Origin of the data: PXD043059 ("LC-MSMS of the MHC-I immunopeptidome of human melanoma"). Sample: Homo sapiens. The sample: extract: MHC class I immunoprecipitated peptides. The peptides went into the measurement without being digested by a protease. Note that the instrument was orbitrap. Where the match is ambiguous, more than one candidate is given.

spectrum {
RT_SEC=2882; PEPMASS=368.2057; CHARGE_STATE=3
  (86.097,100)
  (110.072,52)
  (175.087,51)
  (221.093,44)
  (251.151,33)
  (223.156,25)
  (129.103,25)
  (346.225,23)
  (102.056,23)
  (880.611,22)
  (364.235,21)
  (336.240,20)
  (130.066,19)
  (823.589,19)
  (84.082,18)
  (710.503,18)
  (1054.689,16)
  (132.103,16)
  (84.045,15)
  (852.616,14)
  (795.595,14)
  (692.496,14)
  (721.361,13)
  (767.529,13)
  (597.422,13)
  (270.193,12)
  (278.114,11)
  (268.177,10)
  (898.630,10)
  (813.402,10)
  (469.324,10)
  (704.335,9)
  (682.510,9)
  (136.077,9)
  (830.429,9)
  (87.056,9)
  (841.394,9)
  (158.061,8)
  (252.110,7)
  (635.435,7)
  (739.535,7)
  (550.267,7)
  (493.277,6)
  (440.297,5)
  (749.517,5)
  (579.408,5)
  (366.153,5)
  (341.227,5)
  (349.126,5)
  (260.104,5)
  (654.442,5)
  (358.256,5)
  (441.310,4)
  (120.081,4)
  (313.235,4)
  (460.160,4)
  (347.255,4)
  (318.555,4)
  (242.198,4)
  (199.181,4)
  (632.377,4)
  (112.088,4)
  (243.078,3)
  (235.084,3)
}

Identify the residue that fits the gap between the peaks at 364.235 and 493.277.
Between the peaks lies a gap of 129.042, matching glutamate (E), for which the residue mass is 129.043.

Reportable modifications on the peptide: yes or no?
No, nothing to report.

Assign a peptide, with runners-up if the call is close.
  HIIENNHIL (confident, 99%)

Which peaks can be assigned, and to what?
{"86.10": "imm(L/I)", "110.07": "imm(H)", "251.15": "b2", "223.16": "a2", "346.23": "b3-18", "102.06": "imm(E)", "364.24": "b3", "336.24": "a3", "132.10": "y1", "84.05": "imm(E-18)", "721.36": "b6", "704.34": "b6-17", "87.06": "imm(N)", "841.39": "b7-17", "493.28": "b4", "366.15": "internal-NNH"}

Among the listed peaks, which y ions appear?
y1.

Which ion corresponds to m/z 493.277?
The identity of the m/z 493.277 peak is b4: the first 4 residues (HIIE), charge 1+.

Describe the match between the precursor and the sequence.
Error +2.0 ppm vs. calculated m/z 368.2050.